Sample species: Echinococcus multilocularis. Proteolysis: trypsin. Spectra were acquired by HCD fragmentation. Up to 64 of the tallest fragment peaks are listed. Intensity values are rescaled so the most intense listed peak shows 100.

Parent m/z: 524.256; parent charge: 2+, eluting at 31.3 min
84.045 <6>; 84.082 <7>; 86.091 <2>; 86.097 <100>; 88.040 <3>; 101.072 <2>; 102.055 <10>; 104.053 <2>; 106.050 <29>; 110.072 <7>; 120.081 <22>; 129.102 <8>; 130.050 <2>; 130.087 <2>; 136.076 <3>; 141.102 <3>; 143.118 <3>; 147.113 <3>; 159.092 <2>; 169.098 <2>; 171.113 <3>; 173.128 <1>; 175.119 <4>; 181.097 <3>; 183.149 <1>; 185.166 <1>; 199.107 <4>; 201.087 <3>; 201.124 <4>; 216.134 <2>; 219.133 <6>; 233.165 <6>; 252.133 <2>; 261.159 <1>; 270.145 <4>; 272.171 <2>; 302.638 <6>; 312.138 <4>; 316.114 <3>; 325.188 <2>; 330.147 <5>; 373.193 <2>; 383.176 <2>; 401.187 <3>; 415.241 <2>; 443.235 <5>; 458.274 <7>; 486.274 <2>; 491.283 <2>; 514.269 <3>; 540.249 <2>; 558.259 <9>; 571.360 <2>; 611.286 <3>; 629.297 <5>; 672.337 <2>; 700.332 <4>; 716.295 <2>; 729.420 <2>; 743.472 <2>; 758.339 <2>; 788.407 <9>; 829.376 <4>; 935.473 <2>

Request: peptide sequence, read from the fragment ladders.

The neutral mass of the precursor (m/z 524.256, 2+) is 1046.497 Da.

Reading from the N-terminal end, the b series starts at a proton (1.007):
b2 169.098: +168.091 = possibly A + P (order not shown)
b3 270.145: +101.047 = T
b4 401.187: +131.042 = M
b5 514.269: +113.082 = L/I
b6 629.297: +115.028 = D
b7 700.332: +71.035 = A
b8 829.376: +129.044 = E
Gap between the last b ion and the whole peptide (MH+, less water): 200.12 = possibly L/I + S, or T + V (order not shown)

Together the steps give [gap 168.091]TMLDAE[gap 200.12], with each open stretch written as its mass. I and L are not distinguished.

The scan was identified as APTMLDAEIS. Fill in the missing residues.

168.091: AP, 168.090 by calculation
200.12: IS, 200.116 by calculation
Calculated mass 1046.495 Da; observed 1046.497 Da.

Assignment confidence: 99%
Peak assignments: [(106.050, "y1"), (219.133, "y2"), (169.098, "b2"), (270.145, "b3"), (401.187, "b4"), (514.269, "b5"), (629.297, "b6"), (700.332, "b7"), (829.376, "b8"), (88.040, "y1-H2O"), (201.124, "y2-H2O"), (252.133, "b3-H2O"), (383.176, "b4-H2O"), (611.286, "b6-H2O"), (141.102, "a2"), (373.193, "a4"), (486.274, "a5"), (672.337, "a7"), (171.113, "internal PT-CO"), (181.097, "internal PT-H2O"), (199.107, "internal PT"), (201.087, "internal AE"), (312.138, "internal PTM-H2O"), (316.114, "internal DAE"), (330.147, "internal PTM"), (443.235, "internal PTML"), (558.259, "internal PTMLD"), (84.045, "imm(E-H2O)"), (86.097, "imm(L/I)"), (102.055, "imm(E)"), (104.053, "imm(M)")]
Probably mixed in: LFGC(+57.02)IPSVR [z=2] - y1 175.119, b2 261.159, y4 458.274, y5 571.360, y7 788.407, y8 935.473